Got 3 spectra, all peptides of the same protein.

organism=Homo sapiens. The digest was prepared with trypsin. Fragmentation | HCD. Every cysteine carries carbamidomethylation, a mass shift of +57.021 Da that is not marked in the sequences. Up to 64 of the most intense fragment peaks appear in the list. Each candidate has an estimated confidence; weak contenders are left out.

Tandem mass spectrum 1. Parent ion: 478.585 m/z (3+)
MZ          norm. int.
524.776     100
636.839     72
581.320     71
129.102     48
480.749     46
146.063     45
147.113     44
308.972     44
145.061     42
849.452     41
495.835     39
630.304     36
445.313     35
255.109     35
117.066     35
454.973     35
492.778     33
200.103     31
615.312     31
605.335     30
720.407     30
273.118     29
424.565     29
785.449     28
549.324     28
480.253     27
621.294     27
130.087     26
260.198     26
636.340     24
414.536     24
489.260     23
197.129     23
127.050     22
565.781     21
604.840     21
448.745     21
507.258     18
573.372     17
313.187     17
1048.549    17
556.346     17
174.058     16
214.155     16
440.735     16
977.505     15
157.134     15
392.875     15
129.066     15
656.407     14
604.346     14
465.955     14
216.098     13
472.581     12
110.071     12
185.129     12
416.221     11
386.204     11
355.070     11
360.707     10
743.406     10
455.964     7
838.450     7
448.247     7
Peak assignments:
524.78: y9^2+
636.84: y11-17^2+
581.32: y10^2+
129.10: y1-18
480.75: y8-17^2+
147.11: y1
145.06: b2
849.45: y7
445.31: y4
255.11: b3-18
117.07: a2
492.78: y9-64^2+
200.10: int. AQ
720.41: y6
273.12: b3
785.45: y7-64
549.32: y10-64^2+
480.25: y8-18^2+
130.09: y1-17
260.20: y2
636.34: y11-18^2+
489.26: y8^2+
127.05: b2-18
573.37: y5
313.19: int. QLA
1048.55: y9
556.35: y5-17
977.51: y8
157.13: int. LA-28
656.41: y6-64
216.10: int. SQ
472.58: prec-18^3+
185.13: int. LA
416.22: y7-18^2+
386.20: b4
360.71: y6^2+
Ranking:
#1 GSQLAQEM[+15.9949]QGKIK: high

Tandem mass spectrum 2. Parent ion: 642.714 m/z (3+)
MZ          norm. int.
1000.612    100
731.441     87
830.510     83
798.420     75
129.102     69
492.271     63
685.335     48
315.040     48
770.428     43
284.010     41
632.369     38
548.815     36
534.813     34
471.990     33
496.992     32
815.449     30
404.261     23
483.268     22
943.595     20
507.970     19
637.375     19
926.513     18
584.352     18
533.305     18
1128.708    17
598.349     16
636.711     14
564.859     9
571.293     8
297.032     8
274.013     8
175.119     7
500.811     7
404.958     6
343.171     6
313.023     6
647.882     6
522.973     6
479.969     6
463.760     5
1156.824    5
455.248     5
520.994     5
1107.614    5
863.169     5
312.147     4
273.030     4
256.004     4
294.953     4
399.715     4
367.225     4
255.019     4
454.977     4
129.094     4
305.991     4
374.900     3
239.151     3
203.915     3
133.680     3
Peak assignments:
1000.61: y9
731.44: y6
830.51: y7
798.42: b7
492.27: b9^2+
685.34: b6
770.43: a7
632.37: y5
548.82: b10^2+
404.26: y3
483.27: b9-18^2+
943.60: y8
926.51: b8
533.31: y4
1128.71: y10
598.35: b11^2+
636.71: prec-18^3+
564.86: y10^2+
571.29: b5
175.12: y1
500.81: y9^2+
343.17: b6^2+
647.88: b12^2+
463.76: b8^2+
455.25: b8-17^2+
399.72: b7^2+
239.15: b2-17
Ranking:
#1 VRNSNNLKGIVVVEKTR: high

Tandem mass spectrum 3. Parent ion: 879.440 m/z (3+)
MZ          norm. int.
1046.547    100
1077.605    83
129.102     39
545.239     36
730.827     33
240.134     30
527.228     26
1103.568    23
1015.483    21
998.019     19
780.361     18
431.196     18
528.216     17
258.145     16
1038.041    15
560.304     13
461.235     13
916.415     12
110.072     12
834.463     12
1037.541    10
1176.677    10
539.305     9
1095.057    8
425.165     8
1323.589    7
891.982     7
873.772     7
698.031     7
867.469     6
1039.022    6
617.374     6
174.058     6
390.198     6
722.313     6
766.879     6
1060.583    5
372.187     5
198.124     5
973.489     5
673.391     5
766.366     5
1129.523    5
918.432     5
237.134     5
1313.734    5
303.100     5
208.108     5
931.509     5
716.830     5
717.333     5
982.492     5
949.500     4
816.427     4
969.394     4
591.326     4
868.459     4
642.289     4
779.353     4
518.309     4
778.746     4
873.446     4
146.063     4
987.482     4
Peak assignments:
1046.55: y20^2+
1077.61: y10
129.10: y1-18
545.24: b4
730.83: b13^2+
527.23: b4-18
1103.57: y21^2+
998.02: y19^2+
780.36: b14^2+
431.20: b3
528.22: b4-17
258.15: y2-18
1038.04: y20-17^2+
560.30: y5
461.24: y4
110.07: imm H
834.46: y16^2+
1037.54: y20-18^2+
1176.68: y11
539.31: y10^2+
1095.06: y21-17^2+
425.17: int. PPDD
1323.59: b12
891.98: y17^2+
873.77: prec-17^3+
867.47: y8
617.37: int. PLGHIV
174.06: b1
390.20: y3
722.31: b6-17
1060.58: y10-17
372.19: y3-18
673.39: y6
237.13: int. VH
1313.73: y12
303.10: b2
949.50: y18^2+
969.39: b8
642.29: b5
518.31: int. PLGHI
778.75: y22^3+
873.45: prec-18^3+
146.06: a1
Ranking:
#1 [+42.0106]-MEKNPPDDTGPVHVPLGHIVANEK: high

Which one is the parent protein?
Fanconi anemia core complex-associated protein 24 (FAAP24, Q9BTP7).

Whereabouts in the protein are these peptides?
MEKNPPDDTGPVHVPLGHIVANEK (1-24), GSQLAQEMQGKIK (27-39), VRNSNNLKGIVVVEKTR (79-95).

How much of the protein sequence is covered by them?
54 of 215 residues (25%).